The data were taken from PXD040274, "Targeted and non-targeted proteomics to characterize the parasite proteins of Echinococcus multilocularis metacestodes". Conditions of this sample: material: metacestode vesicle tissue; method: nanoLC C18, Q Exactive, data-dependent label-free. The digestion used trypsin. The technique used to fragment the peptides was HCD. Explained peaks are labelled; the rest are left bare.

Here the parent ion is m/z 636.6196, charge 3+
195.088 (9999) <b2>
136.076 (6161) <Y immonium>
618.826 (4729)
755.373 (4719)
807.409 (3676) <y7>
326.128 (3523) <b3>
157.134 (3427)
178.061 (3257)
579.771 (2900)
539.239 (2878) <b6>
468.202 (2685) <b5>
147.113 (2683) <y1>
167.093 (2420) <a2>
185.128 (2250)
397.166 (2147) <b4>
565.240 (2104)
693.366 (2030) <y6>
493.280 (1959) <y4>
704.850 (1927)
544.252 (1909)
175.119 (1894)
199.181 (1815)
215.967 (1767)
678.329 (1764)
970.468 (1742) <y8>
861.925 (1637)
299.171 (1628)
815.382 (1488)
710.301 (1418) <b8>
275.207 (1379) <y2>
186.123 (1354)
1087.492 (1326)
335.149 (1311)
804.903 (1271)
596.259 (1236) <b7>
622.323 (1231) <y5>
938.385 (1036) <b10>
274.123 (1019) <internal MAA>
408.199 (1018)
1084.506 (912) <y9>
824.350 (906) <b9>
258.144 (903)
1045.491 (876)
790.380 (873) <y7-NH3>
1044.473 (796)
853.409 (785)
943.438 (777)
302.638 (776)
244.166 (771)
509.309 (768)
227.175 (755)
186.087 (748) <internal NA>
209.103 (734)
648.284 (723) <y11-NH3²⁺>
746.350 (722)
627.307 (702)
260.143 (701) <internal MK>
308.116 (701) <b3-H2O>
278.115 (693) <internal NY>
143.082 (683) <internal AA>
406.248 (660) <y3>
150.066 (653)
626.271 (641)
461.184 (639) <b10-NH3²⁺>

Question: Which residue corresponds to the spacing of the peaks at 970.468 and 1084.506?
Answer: The interval measures 114.038 and matches asparagine (N), residue mass 114.043.

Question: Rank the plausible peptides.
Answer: {"GHMAAAGNNNYNAESMKK": "near certain, 99%"}

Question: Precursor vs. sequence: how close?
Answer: The expected m/z is 636.6211, making the error -2.3 ppm.